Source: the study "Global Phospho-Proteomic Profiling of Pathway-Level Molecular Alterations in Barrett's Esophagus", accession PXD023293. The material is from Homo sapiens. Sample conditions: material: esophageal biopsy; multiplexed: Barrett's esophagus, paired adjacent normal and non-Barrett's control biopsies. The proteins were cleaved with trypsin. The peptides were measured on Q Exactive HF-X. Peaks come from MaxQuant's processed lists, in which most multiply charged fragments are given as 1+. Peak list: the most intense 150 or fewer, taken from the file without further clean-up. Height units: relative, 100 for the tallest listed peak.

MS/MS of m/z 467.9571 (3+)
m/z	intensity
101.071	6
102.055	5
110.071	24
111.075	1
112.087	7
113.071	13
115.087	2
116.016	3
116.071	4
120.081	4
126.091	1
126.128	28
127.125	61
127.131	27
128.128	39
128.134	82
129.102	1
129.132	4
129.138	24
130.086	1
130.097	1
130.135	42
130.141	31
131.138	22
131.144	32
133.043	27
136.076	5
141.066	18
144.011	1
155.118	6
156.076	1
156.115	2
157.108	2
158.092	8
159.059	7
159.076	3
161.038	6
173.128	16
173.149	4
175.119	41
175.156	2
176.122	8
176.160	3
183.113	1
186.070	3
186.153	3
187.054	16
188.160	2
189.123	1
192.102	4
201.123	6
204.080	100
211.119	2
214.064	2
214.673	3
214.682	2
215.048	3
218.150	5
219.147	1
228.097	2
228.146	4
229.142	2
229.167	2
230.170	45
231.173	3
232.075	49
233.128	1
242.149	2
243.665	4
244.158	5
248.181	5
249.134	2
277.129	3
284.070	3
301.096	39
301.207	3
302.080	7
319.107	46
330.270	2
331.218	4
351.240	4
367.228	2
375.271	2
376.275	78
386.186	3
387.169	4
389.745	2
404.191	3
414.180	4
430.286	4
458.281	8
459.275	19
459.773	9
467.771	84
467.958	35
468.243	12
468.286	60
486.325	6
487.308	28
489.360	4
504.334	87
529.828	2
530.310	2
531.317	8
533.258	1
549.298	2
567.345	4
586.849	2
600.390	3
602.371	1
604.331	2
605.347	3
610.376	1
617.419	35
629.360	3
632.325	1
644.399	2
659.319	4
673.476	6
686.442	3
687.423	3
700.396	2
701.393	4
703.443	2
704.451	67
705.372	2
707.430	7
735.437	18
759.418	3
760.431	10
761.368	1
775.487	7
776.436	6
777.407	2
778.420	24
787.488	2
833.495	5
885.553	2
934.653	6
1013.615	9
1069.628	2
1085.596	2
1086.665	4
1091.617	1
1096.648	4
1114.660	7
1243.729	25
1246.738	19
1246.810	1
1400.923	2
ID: (tmt)-NK(tmt)PSQTIR, fairly high
Chemical formula: C55[13C]8H110N16[15N]2O17; Monoisotopic mass: 1400.8505 Da; Mass error: -0.8 ppm; Share of listed intensity explained: 32%; Bond coverage: 6 of 7; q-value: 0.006; Protein match: Glutamine and serine-rich protein 1 (QSER1, Q2KHR3); Protein positions: 1448-1455; Species: Homo sapiens; Neutral mass: 1400.849 Da; Order not fixed by the main ion series: P3-S4
Marked peaks: 101.071 = Q immonium, 112.087 = R-NH3 immonium, 126.128 = reporter ion, 127.125 = reporter ion, 127.131 = reporter ion, 128.128 = reporter ion, 128.134 = reporter ion, 129.132 = reporter ion, 129.138 = reporter ion, 130.135 = reporter ion, 130.141 = reporter ion, 131.138 = reporter ion, 131.144 = reporter ion, 157.108 = y1-H2O, 158.092 = y1-NH3, 175.119 = y1, 176.122 = y1 isotope, 230.170 = cleaved tag, 231.173 = cleaved tag isotope, 351.240 = b2 2+, 467.958 = prec 3+, 529.828 = y7 2+, 673.476 = a2, 701.393 = y6, 885.553 = b4, 1013.615 = b5, 1086.665 = a6, 1096.648 = b6-H2O, 1114.660 = b6